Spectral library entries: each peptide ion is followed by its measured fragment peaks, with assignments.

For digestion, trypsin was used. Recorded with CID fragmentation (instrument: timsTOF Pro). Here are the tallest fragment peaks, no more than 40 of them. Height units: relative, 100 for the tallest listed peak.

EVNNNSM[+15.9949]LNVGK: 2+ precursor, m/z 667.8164
> 111.504 9
> 201.119 10 "a2"
> 297.155 10
> 309.079 13
> 343.156 7 "b3"
> 417.243 8 "y4"
> 448.211 8
> 489.228 6
> 492.732 6
> 497.236 6
> 530.339 7
> 545.254 7 "y10-17^2+"
> 553.772 11 "y10^2+"
> 554.768 13
> 586.247 6
> 617.809 7
> 619.302 6
> 635.348 11
> 637.780 6
> 641.819 6
> 642.280 8
> 645.353 9
> 650.296 16
> 651.803 7
> 659.307 33 "p-17^2+"
> 660.333 9 "y6-17"
> 661.308 6
> 662.691 10
> 677.361 9 "y6"
> 731.679 7
> 764.390 13 "y7"
> 801.386 7
> 840.398 6
> 845.398 7
> 878.435 40 "y8"
> 901.363 7 "b8-17"
> 1090.497 7
> 1106.517 12 "y10"
> 1107.534 14
> 1334.626 100 "p"
Match probability: 99%